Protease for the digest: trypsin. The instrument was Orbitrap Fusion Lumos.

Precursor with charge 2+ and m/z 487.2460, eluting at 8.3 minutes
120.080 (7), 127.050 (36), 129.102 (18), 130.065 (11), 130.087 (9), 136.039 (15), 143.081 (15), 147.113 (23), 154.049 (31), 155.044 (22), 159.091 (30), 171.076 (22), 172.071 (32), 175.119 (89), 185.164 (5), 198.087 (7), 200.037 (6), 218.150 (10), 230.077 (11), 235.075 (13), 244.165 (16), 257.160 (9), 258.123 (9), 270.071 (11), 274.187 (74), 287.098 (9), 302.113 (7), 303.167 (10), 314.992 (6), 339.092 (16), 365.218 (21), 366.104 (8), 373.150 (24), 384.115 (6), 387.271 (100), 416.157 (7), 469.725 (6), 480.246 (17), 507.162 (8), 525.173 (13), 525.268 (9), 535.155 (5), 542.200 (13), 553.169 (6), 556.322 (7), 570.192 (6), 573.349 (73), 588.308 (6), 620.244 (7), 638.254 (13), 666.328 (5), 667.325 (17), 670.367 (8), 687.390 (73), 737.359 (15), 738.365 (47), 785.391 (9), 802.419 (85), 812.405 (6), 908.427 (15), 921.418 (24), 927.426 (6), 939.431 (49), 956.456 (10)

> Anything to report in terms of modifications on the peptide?
No, none.

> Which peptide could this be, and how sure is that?
GNDNWLVR (high, 99%)

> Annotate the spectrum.
387.27 [y3], 175.12 [y1], 802.42 [y6], 274.19 [y2], 687.39 [y5], 573.35 [y4], 172.07 [b2], 159.09 [imm(W)], 155.04 [b2-NH3], 270.07 [b3-NH3], 230.08 [internal ND], 287.10 [b3], 257.16 [y2-NH3], 785.39 [y6-NH3], 670.37 [y5-NH3], 556.32 [y4-NH3], 416.16 [internal DNW], 570.19 [b5-NH3], 384.12 [b4-NH3]

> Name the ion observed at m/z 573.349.
Identity of m/z 573.349: y4 - the last 4 residues (WLVR), charge 1+.